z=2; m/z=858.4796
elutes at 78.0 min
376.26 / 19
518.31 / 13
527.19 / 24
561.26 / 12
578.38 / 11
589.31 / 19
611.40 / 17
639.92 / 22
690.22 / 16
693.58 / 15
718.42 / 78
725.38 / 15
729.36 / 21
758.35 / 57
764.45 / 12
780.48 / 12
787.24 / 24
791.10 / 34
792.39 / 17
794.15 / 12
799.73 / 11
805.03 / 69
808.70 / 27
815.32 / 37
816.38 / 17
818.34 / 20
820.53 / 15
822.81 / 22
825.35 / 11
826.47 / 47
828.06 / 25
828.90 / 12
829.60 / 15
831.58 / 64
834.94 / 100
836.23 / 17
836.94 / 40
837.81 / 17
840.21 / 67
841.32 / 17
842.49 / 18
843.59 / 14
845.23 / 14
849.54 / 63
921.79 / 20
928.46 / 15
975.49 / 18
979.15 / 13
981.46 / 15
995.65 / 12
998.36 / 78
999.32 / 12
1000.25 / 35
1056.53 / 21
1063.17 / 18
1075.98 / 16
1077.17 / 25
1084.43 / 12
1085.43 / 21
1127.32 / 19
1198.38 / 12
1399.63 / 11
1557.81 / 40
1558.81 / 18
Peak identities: {"y5": 561.26, "y9": 998.36, "y13": 1399.63, "b3 +(+229.16)-SSN": 518.31, "b4 +A": 589.31, "b5 +E": 718.42, "b6 +P": 815.32, "b7 +L": 928.46, "b8 +Q": 1056.53, "y9-NH3": 981.46, "a2": 376.26, "a5": 690.22, "a6": 787.24, "p-H2O 2+": 849.54, "b6 13C": 816.38, "y9 13C": 999.32}
Candidate sequences:
#1 (+229.16)-SSNAEPLQVLSVSR - 99%
Theoretical neutral mass: 1714.9417 Da
Error: +1.7 ppm
Backbone bonds with an ion: 8 of 13
From protein: Chymotrypsin-like protease CTRL-1 (CTRL, P40313)
Organism: Homo sapiens
Precursor neutral mass: 1714.945 Da
Residues whose order the peaks leave open: S2-N3, L10-R14

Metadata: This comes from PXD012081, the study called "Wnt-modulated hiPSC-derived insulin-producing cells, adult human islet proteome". The sample was obtained from Homo sapiens. Sample details: run type: fraction series; material: hiPSC-derived pancreatic endocrine cells and adult pancreatic islets (mixed in TMT pool); extract: basic pH reversed-phase peptide fraction. The protease used was trypsin. The measurements used Orbitrap Fusion as the mass spectrometer and CID for fragmentation. Fragment tolerance: 0.5 m/z.